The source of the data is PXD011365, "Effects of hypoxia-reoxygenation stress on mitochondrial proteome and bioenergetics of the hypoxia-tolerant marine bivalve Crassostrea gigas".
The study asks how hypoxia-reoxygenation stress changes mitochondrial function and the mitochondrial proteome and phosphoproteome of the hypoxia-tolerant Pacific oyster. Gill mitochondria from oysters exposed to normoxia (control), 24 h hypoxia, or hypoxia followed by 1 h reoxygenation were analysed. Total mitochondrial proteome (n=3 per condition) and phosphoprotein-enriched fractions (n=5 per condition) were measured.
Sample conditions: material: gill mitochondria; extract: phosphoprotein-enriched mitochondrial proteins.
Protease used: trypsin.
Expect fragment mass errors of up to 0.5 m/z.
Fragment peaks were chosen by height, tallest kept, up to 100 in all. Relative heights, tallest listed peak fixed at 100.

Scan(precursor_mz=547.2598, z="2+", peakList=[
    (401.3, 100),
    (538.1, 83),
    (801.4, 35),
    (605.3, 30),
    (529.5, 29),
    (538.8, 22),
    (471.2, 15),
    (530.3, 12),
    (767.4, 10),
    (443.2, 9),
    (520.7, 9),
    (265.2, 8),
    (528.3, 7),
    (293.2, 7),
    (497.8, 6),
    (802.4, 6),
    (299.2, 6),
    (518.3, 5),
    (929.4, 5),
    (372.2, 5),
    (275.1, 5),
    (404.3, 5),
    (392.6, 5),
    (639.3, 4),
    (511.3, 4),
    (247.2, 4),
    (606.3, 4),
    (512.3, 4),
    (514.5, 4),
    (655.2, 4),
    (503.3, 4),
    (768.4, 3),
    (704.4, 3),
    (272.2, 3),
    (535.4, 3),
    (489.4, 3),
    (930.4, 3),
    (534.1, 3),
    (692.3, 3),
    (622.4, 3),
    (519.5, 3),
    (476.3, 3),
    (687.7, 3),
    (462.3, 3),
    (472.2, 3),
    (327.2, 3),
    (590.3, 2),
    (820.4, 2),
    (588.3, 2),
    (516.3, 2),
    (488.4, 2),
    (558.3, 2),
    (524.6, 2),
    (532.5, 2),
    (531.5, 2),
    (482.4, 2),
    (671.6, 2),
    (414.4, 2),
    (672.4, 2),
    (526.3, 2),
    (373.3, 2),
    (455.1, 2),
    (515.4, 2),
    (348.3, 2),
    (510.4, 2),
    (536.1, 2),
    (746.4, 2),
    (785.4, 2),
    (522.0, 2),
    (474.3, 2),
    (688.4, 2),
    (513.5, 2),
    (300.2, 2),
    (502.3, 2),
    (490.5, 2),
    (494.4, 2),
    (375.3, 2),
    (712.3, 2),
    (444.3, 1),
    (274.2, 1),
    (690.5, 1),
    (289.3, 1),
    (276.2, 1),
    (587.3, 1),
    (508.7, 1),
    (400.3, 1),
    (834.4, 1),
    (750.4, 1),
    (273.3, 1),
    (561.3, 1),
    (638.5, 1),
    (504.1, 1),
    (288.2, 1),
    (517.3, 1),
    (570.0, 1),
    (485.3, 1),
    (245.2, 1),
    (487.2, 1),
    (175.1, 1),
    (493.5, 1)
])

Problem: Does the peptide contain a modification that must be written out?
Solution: No modifications to list.

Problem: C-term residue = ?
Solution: Lysine [K].

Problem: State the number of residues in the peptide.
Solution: Its length is 9 residues.

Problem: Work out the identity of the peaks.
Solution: 404.3 (y3 +EQK), 518.3 (y4 +N), 605.3 (y5 +S), 704.4 (y6 +V), 801.4 (y7 +P), 401.3 (y7++), 293.2 (b2 +EY), 489.4 (b4 +PV), 588.3 (y5-NH3), 372.2 (b3-H2O), 471.2 (b4-H2O), 558.3 (b5-H2O), 929.4 (b8-H2O), 265.2 (a2), 538.1 (parent-H2O++), 472.2 (b4-H2O iso1), 606.3 (y5 iso1)

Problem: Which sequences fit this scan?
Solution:
#1 EYPVSNEQK - secure, 99%

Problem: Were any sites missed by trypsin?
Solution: No missed cleavages.

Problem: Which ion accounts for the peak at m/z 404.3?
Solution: The ion y3 accounts for m/z 404.3: the last 3 residues (EQK), charge 1+.

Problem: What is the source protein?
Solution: Cytochrome b561 domain-containing protein (A0A8W8NRF7), residues 548 to 556; it is shared, with other genes numbering 7.